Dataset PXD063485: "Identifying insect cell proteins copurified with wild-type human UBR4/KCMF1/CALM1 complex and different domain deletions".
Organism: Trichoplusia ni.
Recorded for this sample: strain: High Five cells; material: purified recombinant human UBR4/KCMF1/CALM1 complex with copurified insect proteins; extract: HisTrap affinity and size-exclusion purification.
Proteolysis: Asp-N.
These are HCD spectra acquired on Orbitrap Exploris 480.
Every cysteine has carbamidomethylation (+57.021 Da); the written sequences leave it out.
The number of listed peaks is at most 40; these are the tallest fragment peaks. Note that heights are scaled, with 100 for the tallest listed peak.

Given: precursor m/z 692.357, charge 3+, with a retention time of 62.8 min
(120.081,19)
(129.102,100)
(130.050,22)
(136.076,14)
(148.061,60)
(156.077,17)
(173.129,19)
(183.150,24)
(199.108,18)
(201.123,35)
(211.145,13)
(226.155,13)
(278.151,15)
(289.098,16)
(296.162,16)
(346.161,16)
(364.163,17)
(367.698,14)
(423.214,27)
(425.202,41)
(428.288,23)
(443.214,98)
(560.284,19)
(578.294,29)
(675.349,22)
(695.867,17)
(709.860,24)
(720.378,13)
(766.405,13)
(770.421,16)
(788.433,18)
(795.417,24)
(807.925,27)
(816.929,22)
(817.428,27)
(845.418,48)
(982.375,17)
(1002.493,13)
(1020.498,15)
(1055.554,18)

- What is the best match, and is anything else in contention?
  VTKVECQPLPEHITPPTE
Estimated confidence: 99%

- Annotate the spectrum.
  y1-H2O (130.05) | y1 (148.06) | a2 (173.13) | internal PL-CO (183.15) | internal TP (199.11) | b2 (201.12) | internal PL (211.15) | internal TPP-H2O (278.15) | internal CQ (289.10) | internal TPP (296.16) | y3 (346.16) | internal PEH (364.16) | b7++ (423.21) | y4-H2O (425.20) | b4 (428.29) | y4 (443.21) | internal PEHIT (578.29) | internal PEHITP (675.35) | b12++ (709.86) | b13++ (766.41) | b14-H2O++ (807.93) | b14++ (816.93) | a7 (817.43) | b7 (845.42) | y9-H2O (1002.49) | y9 (1020.50) | b9 (1055.55)